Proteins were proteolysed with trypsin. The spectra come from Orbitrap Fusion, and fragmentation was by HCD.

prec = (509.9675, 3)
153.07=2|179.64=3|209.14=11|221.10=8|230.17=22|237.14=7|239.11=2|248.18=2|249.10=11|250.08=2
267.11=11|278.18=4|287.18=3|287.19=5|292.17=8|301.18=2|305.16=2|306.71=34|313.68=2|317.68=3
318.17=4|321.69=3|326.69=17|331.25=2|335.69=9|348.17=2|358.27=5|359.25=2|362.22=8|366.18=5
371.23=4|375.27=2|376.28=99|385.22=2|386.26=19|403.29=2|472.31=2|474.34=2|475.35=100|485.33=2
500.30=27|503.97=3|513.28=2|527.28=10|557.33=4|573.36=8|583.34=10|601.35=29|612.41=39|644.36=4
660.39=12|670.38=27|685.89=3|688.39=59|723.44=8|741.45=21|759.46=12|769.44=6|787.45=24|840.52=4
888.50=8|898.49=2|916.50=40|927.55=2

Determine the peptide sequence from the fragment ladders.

The neutral mass is 1526.881 Da for the 3+ precursor at m/z 509.9675.

y series read C-terminus first; origin at water plus a proton (19.018):
y1 376.28: +357.26 = K(+229.16)
y2 475.35: +99.07 = V
y3 612.41: +137.06 = H
y4 741.45: +129.04 = E
y5 840.52: +99.07 = V
y6 927.55: +87.03 = S
Mass difference, last y ion to MH+: 600.34 = residues left unassigned

The b series goes from the N-terminus, and its starting value is a proton (1.007):
b1 287.19: +286.18 = G with the terminal +229.16
b2 386.26: +99.07 = V
b3 500.30: +114.04 = N
b4 601.35: +101.05 = T
b5 688.39: +87.04 = S
b6 787.45: +99.06 = V
b7 916.50: +129.05 = E
From the last b ion to the whole peptide (MH+ - H2O): 593.38 = residues left unassigned

So the match is (tmt)-GVNTSVEHVK(tmt), and its mass works out to 1526.882 Da.

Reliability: high
Fragment annotation: 376.28 y1 +K(tmt); 475.35 y2 +V; 612.41 y3 +H; 306.71 y3^2; 741.45 y4 +E; 371.23 y4^2; 840.52 y5 +V; 927.55 y6 +S; 287.19 b1 +(tmt)-G; 386.26 b2 +V; 500.30 b3 +N; 601.35 b4 +T; 688.39 b5 +S; 787.45 b6 +V; 916.50 b7 +E; 527.28 b8^2 +H; 359.25 y1-17; 723.44 y4-18; 362.22 y4-18^2; 583.34 b4-18; 670.38 b5-18; 769.44 b6-18; 898.49 b7-18; 358.27 a2; 472.31 a3; 573.36 a4; 660.39 a5; 759.46 a6; 888.50 a7; 503.97 prec-18^3; 209.14 internal HV-28; 237.14 internal HV; 239.11 internal EH-28; 249.10 internal EH-18; 267.11 internal EH; 348.17 internal VEH-18; 366.18 internal VEH; 230.17 tag ion